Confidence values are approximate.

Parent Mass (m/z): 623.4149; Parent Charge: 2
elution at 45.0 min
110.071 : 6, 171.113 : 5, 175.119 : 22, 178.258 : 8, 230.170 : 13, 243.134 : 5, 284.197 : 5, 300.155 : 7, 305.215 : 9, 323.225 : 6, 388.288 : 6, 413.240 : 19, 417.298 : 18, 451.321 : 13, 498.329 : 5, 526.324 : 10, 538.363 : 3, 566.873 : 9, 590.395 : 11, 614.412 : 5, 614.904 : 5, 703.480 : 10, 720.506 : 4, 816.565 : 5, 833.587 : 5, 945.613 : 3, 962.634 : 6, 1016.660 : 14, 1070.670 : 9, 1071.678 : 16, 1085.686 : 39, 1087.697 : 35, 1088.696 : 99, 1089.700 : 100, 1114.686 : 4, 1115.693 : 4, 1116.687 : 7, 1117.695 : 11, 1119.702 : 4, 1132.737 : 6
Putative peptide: IGIEIIK(tmtpro)R [firm]
Chemical formula: C51[13C]7H105N13[15N]2O14; Monoisotopic mass: 1244.8141 Da; Error: +0.9 ppm; Matched intensity: 30%; Bond coverage: 6 of 7; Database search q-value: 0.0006; Protein match: 60 kDa heat shock protein, mitochondrial (Hspd1, P63038)
Fragment assignments:
mz,ion
175.119,y1+ +R
720.506,y3+ +IK(tmtpro)
833.587,y4+ +I
417.298,y4++
962.634,y5+ +E
538.363,y6++ +I
1132.737,y7+ +G
566.873,y7++
171.113,b2+ +IG
284.197,b3+ +I
413.240,b4+ +E
526.324,b5+ +I
590.395,y2-NH3+
703.480,y3-NH3+
816.565,y4-NH3+
945.613,y5-NH3+
498.329,a5+
614.412,precursor-H2O++
614.904,precursor-NH3++
300.155,internal-GIE
305.215,tag ion

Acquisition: Species of origin: Mus musculus. Recorded for this sample: material: heart. The digesting enzyme was trypsin. Spectra were recorded on Orbitrap Fusion Lumos using HCD fragmentation.